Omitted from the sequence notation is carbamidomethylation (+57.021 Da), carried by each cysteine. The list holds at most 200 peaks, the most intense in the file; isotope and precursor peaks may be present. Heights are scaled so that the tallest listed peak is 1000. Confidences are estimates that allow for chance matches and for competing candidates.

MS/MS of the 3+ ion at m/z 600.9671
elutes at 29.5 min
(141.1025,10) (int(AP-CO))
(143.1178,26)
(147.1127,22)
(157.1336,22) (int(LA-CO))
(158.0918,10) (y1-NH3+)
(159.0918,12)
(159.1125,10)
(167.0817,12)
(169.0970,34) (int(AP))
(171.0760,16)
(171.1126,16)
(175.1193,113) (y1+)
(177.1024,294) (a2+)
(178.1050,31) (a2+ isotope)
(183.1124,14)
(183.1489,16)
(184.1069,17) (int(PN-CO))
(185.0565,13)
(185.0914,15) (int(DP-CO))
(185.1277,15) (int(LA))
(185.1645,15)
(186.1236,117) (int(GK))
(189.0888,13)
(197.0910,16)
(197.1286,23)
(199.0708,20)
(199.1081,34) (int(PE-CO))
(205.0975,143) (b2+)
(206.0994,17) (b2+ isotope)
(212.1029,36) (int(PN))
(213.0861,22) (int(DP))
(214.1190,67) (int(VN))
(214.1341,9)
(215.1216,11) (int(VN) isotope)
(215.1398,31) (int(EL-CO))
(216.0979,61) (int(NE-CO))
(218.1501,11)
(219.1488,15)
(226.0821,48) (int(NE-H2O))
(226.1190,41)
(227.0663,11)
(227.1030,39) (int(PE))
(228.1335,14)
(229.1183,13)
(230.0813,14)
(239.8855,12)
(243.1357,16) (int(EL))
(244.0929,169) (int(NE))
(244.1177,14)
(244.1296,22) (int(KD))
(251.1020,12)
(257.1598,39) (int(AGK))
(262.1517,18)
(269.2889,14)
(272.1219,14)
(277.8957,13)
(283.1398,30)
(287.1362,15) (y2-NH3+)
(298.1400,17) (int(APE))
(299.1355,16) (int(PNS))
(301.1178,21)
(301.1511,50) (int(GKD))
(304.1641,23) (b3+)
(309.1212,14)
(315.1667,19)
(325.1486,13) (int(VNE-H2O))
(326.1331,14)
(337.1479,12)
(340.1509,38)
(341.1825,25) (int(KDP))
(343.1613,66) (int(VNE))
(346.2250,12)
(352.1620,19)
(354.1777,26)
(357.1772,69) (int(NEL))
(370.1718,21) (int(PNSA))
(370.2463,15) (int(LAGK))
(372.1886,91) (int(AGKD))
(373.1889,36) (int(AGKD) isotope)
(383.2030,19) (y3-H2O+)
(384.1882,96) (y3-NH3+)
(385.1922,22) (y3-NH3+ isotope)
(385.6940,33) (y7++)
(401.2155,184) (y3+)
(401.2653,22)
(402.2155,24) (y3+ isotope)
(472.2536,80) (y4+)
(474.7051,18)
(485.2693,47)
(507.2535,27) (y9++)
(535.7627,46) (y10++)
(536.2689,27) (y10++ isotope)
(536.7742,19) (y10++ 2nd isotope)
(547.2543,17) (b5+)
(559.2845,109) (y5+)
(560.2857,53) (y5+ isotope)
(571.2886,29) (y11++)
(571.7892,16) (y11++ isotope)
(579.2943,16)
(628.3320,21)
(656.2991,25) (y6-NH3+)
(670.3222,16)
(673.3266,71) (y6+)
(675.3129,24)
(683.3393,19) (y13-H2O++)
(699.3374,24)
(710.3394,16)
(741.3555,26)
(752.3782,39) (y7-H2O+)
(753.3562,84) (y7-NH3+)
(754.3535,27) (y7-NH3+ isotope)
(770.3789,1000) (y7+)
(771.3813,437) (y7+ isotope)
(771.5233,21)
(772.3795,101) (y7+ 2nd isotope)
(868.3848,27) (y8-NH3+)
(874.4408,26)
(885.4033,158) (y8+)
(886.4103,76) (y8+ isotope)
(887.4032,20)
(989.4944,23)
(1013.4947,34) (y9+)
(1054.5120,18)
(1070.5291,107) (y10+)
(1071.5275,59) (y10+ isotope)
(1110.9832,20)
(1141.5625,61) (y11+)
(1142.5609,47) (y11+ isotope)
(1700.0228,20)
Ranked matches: {"GFVNELAGKDPNSAPER": "99%"}
Mods: none
Elemental formula: C77H121N23O27
Mass error: -0.4 ppm
Explained intensity: 83%
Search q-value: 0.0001
Source protein: Endothelin-converting enzyme 1 (MMYC01_201511, A0A175WEE0)
Residues: 405-421
Protein's organism: Madurella mycetomatis
Observed mass: 1799.879 Da

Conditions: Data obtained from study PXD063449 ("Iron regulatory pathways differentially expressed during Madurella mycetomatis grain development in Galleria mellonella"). Source species: Madurella mycetomatis. Experimental condition: strain: MM55; material: mycelia; treatment: iron limitation; time: 7 days; medium: iron-deplete yeast nitrogen base with glucose and glutamine, pH 6.5; extract: SDS lysate, FASP tryptic digest. Digestion: trypsin. The fragmentation method was HCD, and the measurements were made on Q Exactive.